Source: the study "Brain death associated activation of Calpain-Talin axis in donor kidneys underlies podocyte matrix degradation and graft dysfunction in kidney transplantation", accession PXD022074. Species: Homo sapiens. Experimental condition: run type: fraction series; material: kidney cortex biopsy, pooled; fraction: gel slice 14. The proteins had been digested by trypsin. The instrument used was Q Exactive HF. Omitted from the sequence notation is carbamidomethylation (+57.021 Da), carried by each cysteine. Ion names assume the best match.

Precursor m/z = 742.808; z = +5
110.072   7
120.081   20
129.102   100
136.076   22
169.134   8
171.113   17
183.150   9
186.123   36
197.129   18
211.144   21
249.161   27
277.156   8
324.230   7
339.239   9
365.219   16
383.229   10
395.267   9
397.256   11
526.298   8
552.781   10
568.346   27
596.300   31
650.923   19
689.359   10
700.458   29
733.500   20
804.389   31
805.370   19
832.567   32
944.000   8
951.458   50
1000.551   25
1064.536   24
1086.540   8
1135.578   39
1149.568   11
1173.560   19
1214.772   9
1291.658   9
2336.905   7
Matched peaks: immonium H = 110.072, immonium F = 120.081, y1-H2O = 129.102, immonium Y = 136.076, PV-CO internal = 169.134, AV internal = 171.113, PL-CO internal = 183.150, b2 = 186.123, PV internal = 197.129, PL internal = 211.144, PLI internal = 324.230, PLK internal = 339.239, b4-NH3 = 365.219, PVSV internal = 383.229, PLIA internal = 395.267, y3 = 397.256, y4 = 526.298, b6 = 568.346, b13++ = 650.923, y5 = 689.359, b14++ = 700.458, y6 = 804.389, y7 = 951.458, y8 = 1064.536, y9 = 1135.578, y11 = 1291.658
Plausible peptides: {"GKPVSVPLKPLIAVPTTSGTGSETTGVAIFDYEHLK": 0.90}
Calculated mass: 3708.9978 Da
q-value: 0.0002
Species: Homo sapiens